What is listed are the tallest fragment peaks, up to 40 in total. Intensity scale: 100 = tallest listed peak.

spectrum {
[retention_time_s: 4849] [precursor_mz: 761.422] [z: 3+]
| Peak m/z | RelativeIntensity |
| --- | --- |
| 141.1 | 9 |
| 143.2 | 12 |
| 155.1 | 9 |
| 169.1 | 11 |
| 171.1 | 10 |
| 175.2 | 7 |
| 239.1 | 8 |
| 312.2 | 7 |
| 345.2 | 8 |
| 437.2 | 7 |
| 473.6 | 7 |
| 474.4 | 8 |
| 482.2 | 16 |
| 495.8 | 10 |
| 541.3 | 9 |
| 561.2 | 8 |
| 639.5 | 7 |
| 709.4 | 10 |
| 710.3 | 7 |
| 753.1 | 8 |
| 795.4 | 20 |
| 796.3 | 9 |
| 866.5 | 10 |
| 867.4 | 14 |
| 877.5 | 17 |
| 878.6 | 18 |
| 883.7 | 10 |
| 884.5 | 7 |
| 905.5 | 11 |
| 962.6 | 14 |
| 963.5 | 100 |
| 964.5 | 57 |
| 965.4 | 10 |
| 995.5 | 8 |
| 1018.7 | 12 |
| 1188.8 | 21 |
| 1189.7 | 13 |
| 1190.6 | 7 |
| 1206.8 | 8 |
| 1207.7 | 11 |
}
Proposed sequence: AVLTRPAPALESIPASFAESVR
Posterior probability: 99%
Competing matches: none
Modifications: none
Elemental formula: C102H168N28O31
Calculated monoisotopic mass: 2281.2430 Da
Share of listed intensity explained: 57%
Cleavages seen: 11 of 21
Order taken from the database: A1-V2, L3-R5, P6-A7, P8-A9, E11-S12, S16-F17, A18-V21
Peaks accounted for:
y1	175.2
y5	561.2
y7	795.4
y8	866.5
y9	963.5
y9++	482.2
b2	171.1
b5	541.3
b7	709.4
b9	877.5
b10++	495.8
b12	1206.8
a2	143.2
a10	962.6
y7 isotope	796.3
y9 isotope	964.5

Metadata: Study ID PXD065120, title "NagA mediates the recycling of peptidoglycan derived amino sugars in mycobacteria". The sample was obtained from Mycolicibacterium smegmatis. Conditions of this sample: material: whole cells; medium: Middlebrook 7H9; time: mid-exponential phase (OD600 0.8); genotype: wild type. Protease: trypsin. MS/MS acquired on Orbitrap Fusion. Expect fragment mass errors of up to 0.5 m/z.